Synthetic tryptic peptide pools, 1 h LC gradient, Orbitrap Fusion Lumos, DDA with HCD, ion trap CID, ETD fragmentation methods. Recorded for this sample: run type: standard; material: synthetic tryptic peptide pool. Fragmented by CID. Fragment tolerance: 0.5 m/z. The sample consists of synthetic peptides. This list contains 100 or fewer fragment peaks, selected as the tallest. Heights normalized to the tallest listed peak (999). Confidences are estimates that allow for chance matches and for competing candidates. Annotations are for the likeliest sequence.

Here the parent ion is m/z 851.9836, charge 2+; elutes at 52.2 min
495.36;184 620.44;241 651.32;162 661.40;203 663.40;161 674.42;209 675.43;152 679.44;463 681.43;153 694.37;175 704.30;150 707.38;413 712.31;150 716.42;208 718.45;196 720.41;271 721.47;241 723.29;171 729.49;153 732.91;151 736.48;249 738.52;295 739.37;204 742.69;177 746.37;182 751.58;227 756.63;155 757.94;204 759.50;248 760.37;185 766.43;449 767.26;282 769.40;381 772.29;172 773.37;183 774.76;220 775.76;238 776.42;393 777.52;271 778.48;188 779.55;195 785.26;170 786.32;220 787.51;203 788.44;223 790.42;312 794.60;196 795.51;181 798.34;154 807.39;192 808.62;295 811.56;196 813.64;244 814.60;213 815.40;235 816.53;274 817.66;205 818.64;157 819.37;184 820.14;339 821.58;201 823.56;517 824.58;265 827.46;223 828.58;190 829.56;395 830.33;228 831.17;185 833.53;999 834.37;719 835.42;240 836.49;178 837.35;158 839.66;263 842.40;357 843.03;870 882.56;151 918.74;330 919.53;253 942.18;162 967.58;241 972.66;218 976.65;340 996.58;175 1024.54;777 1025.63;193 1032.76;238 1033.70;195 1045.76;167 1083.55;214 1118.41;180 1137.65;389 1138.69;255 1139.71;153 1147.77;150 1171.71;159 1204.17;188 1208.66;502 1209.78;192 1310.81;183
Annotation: 843.03 = p-H2O²⁺ | 1024.54 = y10 | 1208.66 = y12 | 679.44 = b7 | 707.38 = y7 | 1137.65 = y11 | 1138.69 = y11 M+1 | 736.48 = b8 | 967.58 = y9 | 620.44 = y6 | 1083.55 = b11 | 661.40 = b7-H2O | 718.45 = b8-H2O | 1025.63 = y10 M+1 | 1209.78 = y12 M+1 | 495.36 = b5 | 1310.81 = b14 | 996.58 = b10
Top candidate: NIPAVALGIFSGGIVM(ox)K [very high, 99%]
Elemental formula: C78H131N19O21S; Calculated mass: 1701.9488 Da; Precursor mass error: +2.3 ppm; Explained intensity: 23%; Backbone bonds with an ion: 7 of 16; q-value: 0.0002; Neutral mass: 1701.953 Da; Peptide ends: one end was not made by the enzyme; Order taken from the database: N1-V5, I9-F10, G12-I14, V15-K17